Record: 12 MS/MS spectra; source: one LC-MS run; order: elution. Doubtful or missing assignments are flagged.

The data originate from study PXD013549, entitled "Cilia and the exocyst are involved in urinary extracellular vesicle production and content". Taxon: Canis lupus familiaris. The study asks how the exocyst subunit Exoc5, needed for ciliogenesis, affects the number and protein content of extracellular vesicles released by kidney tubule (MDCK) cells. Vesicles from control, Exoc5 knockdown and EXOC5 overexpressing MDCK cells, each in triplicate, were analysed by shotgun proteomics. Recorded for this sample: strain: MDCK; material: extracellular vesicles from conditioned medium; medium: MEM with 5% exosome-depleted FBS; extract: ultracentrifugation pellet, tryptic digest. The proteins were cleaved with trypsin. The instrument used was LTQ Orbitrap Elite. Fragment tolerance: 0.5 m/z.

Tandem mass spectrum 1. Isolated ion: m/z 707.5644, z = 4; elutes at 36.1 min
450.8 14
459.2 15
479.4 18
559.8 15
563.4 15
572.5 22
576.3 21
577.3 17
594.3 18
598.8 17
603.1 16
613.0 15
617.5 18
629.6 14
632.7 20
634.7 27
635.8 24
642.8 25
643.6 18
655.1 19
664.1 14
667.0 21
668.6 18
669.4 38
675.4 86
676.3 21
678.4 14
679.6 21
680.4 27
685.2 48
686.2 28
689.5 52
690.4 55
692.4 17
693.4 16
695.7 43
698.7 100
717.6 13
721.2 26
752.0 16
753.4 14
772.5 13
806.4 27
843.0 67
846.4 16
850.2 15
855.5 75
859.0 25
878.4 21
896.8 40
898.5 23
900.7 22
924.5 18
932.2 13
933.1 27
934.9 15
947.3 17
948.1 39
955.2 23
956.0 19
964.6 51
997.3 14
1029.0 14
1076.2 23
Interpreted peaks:
y6	576.3
y8	806.4
y16^2	843.0
y17^2	878.4
y19^2	964.6
b10^2	450.8
b13^2	572.5
b18^2	855.5
b20^2	947.3
b22^2	1076.2
Best candidate: KDEGEGVGGADGAGDHQEPSQETGEATAK
Probability correct: 90%

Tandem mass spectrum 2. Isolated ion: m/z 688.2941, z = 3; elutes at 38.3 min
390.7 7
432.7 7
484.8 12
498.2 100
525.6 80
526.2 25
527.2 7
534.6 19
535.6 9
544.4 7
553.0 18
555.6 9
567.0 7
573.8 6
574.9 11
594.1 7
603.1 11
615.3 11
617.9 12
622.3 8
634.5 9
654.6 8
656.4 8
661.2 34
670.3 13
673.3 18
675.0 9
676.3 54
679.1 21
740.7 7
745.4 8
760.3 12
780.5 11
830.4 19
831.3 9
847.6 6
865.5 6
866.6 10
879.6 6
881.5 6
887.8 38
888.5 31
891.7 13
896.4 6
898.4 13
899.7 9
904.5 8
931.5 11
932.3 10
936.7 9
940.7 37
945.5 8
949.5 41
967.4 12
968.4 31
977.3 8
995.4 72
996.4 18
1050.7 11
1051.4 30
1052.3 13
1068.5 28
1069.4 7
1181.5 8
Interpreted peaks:
y7	898.4
y8	995.4
y8^2	498.2
y9^2	555.6
y10	1181.5
y16^2	887.8
b10	1068.5
b10^2	534.6
b17^2	949.5
y8-H2O	977.3
b5-NH3	622.3
b8-NH3	865.5
b15-H2O^2	847.6
y8 iso1	996.4
b10 iso1	1069.4
Best candidate: QC(cam)PRPAGDADPC(cam)EKESVM(ox)
Probability correct: 90%

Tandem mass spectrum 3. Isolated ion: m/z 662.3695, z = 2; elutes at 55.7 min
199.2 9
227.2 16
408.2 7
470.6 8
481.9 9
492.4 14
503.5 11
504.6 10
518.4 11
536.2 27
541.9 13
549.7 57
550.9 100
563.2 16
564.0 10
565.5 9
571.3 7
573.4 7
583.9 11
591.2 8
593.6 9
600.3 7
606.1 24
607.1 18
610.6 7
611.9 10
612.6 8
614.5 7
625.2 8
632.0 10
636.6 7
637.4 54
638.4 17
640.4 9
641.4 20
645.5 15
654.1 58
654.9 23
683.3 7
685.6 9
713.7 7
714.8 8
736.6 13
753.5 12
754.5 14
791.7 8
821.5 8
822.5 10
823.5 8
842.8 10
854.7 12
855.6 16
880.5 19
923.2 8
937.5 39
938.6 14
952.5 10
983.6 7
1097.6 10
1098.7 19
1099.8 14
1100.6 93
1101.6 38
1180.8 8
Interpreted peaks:
y4	503.5
y5	640.4
y6	753.5
y7	854.7
y8	983.6
y8^2	492.4
y9	1097.6
y9^2	549.7
y10^2	606.1
b2	227.2
b5	571.3
b7	821.5
a2	199.2
Best candidate: ILNETLHENIK
Probability correct: 99%

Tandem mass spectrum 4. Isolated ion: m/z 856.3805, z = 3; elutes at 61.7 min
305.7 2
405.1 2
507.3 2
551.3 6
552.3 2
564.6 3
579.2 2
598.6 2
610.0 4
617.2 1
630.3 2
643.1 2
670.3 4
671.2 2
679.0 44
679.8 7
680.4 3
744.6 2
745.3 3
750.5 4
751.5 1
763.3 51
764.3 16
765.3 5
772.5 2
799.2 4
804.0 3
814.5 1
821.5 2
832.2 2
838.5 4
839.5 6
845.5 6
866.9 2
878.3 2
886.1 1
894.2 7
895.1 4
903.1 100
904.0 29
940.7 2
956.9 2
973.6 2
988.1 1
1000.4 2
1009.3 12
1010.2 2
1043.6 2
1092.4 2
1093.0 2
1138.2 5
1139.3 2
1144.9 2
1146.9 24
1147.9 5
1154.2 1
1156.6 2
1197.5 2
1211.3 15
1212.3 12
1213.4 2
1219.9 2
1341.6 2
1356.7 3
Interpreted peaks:
y4	551.3
y6	763.3
y10	1211.3
b5^2	305.7
b12	1356.7
b12^2	679.0
b15^2	845.5
b16^2	903.1
b18^2	1009.3
b20^2	1146.9
y6-H2O	745.3
y4 iso1	552.3
y6 iso1	764.3
y10 iso1	1212.3
Best candidate: RARPEGAFQNNDGLYDPDC(cam)DEK
Probability correct: 99%

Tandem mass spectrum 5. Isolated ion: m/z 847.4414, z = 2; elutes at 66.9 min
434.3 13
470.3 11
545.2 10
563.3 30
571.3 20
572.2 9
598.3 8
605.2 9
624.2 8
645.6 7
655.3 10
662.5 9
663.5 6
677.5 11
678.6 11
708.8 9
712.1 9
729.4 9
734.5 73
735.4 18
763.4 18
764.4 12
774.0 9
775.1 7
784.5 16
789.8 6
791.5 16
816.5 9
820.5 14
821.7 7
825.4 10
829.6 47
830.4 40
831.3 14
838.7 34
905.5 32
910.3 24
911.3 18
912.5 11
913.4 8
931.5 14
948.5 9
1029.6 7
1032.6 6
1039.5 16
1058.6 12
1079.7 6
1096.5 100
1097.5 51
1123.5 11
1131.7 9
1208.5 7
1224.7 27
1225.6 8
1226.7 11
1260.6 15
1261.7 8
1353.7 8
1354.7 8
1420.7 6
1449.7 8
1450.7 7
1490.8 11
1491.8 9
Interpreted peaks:
y4	434.3
y5	563.3
y6	662.5
y7	763.4
y8	910.3
y9	1039.5
y10	1096.5
y11	1224.7
y12	1353.7
y12^2	677.5
y13^2	734.5
b4	470.3
b5	598.3
b6	655.3
b7	784.5
b8	931.5
b9	1032.6
b10	1131.7
b11	1260.6
b13	1490.8
y5-H2O	545.2
y10-NH3	1079.7
y13-H2O	1449.7
parent-H2O^2	838.7
y8 iso1	911.3
y10 iso1	1097.5
y11 iso1	1225.6
b11 iso1	1261.7
y12 iso1	1354.7
b13 iso1	1491.8
Best candidate: LLNEKGEFTVETEGK
Probability correct: 99%

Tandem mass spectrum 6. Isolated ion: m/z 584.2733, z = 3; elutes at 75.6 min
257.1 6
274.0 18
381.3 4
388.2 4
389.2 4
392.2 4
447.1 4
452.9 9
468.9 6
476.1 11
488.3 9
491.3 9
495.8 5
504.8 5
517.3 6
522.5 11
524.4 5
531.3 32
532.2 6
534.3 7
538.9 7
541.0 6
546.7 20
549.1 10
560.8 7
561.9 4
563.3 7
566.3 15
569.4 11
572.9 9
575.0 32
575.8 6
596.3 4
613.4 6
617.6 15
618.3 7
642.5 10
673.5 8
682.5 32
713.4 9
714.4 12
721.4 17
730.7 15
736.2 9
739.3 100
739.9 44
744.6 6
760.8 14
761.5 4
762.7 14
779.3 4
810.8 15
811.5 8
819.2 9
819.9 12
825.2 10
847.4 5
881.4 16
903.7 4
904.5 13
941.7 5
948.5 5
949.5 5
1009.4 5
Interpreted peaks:
y4	476.1
y5	613.4
y9^2	488.3
y12^2	682.5
y13^2	739.3
y14^3	546.7
b2	274.0
b3	388.2
b4	517.3
y5-NH3	596.3
y8^2 or b8^2	452.9
y8 or b8	904.5
Best candidate: LC(cam)NEC(cam)VAGSFHLSTR
Probability correct: 99%

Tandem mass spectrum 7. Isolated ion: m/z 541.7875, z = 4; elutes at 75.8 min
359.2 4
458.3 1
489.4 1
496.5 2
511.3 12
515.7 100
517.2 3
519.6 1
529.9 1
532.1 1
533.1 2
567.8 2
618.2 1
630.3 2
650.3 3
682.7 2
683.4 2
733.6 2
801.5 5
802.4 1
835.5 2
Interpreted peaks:
y15^2	733.6
a4	359.2
y16-H2O^3 or y5	515.7
Best candidate: SPTTQSPKGAPTPQTVAPPSSK
Probability correct: 60%
Alternative assignments: anything else (prob. 40%)

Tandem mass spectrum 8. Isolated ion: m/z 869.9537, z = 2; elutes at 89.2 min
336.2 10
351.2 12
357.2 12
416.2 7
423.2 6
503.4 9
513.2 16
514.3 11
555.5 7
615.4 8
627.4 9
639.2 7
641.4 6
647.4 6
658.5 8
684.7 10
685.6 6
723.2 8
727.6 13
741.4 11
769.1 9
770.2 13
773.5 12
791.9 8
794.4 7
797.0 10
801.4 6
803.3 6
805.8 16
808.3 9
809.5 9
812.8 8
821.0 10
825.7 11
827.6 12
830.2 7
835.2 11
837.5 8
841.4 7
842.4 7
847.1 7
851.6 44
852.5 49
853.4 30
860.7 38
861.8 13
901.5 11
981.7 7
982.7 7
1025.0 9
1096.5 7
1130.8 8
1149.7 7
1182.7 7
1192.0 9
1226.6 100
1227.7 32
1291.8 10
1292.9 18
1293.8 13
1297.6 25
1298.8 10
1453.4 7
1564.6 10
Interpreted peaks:
y5	658.5
y6	773.5
y7	901.5
y10	1226.6
y11	1297.6
b5	513.2
y5-NH3	641.4
y8-H2O	982.7
parent-H2O^2	860.7
y10 iso1	1227.7
y11 iso1	1298.8
Best candidate: LAQEAPEVQDLQLER
Probability correct: 90%

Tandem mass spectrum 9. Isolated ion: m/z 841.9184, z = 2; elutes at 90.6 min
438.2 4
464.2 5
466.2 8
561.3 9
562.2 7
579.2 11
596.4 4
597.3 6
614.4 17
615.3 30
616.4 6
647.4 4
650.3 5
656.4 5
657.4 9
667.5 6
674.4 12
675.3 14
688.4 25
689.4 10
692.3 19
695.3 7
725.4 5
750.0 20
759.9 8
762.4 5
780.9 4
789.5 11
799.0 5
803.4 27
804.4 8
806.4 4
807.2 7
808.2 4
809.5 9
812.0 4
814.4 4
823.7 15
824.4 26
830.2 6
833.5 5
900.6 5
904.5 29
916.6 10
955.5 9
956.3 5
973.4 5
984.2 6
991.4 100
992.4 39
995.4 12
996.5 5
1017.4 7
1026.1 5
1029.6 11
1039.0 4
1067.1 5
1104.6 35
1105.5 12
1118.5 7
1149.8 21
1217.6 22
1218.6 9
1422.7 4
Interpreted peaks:
y6	688.4
y7	803.4
y8	904.5
y9	991.4
y10	1104.6
y11	1217.6
b4	466.2
b5	579.2
b6	692.3
b9	995.4
y9-H2O	973.4
b5-H2O	561.3
b6-H2O	674.4
b6-NH3	675.3
b7-NH3	762.4
a4	438.2
y6 iso1	689.4
y7 iso1	804.4
y9 iso1	992.4
b9 iso1	996.5
y10 iso1	1105.5
y11 iso1	1218.6
Best candidate: TSNYLISTDPTDLSR
Probability correct: 90%

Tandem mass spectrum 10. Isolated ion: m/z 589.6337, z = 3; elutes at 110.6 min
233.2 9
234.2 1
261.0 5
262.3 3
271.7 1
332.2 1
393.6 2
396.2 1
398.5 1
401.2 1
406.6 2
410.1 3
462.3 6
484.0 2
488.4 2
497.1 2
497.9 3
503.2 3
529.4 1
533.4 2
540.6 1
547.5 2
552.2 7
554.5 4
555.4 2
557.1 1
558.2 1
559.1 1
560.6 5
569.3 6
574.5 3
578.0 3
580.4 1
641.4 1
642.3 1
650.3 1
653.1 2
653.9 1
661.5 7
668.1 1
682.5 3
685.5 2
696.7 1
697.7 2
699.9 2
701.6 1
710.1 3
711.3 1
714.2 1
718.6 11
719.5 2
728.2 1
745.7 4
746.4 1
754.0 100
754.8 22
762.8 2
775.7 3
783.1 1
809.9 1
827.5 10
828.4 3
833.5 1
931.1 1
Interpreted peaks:
y4	569.3
y5	682.5
y7^2	484.0
y8^2	533.4
y10^2	661.5
y11^2	718.6
y12^2	754.0
y13^2	827.5
b2	261.0
b5	574.5
a2	233.2
Best candidate: LFANQQVFHISC(cam)FR
Probability correct: 99%

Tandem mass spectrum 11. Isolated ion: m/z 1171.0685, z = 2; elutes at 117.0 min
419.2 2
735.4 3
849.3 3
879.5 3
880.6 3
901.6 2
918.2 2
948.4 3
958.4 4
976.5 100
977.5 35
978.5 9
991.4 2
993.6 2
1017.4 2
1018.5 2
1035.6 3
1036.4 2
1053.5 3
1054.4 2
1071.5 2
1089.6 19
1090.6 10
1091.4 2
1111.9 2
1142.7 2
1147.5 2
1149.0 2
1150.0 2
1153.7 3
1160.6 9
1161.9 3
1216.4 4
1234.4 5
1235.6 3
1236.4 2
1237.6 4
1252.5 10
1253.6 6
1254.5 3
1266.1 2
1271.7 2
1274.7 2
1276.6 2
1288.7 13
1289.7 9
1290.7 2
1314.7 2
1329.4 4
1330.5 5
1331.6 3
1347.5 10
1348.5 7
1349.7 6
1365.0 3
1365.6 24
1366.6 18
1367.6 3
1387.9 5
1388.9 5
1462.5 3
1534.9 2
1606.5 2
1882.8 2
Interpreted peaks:
y7	735.4
y9	879.5
y10	976.5
y11	1089.6
y12	1160.6
y13	1288.7
y14	1387.9
b9	1053.5
b11	1252.5
b12	1365.6
b13	1462.5
y10-H2O	958.4
y12-H2O	1142.7
y13-NH3	1271.7
b11-H2O	1234.4
b12-H2O	1347.5
y10 iso1	977.5
b9 iso1	1054.4
y11 iso1	1090.6
b11 iso1	1253.6
y13 iso1	1289.7
b12 iso1	1366.6
y14 iso1	1388.9
Best candidate: STAEC(cam)EEFVQALPGSSSTSLLK
Probability correct: 90%

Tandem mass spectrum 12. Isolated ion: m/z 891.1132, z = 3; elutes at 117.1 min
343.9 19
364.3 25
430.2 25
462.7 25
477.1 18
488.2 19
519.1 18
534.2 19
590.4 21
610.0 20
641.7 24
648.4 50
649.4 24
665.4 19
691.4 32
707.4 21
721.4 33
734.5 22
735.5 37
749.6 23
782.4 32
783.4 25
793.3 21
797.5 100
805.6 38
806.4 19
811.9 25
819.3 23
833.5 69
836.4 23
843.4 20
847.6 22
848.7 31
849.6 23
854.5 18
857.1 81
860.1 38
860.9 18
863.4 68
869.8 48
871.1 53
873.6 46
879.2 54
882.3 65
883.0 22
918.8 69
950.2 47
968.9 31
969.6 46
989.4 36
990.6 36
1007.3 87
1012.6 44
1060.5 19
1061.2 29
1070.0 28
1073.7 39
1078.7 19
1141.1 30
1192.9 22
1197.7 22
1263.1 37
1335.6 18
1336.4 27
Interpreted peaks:
y4	534.2
y6	648.4
y7	735.5
y8	836.4
y9	950.2
y10	1007.3
y11	1078.7
y21^3	749.6
y22^3	782.4
b11	1073.7
b13	1335.6
b15^2	797.5
b18^2	918.8
b19^2	968.9
b20^2	1012.6
b22^2	1070.0
b25^2	1263.1
y16-H2O^2	847.6
b24-H2O^2	1197.7
y11-H2O or b22-H2O^2	1060.5
y6 iso1	649.4
Best candidate: VVAGVLHLGNIDFEEAGNTSGGC(cam)NLK
Probability correct: 90%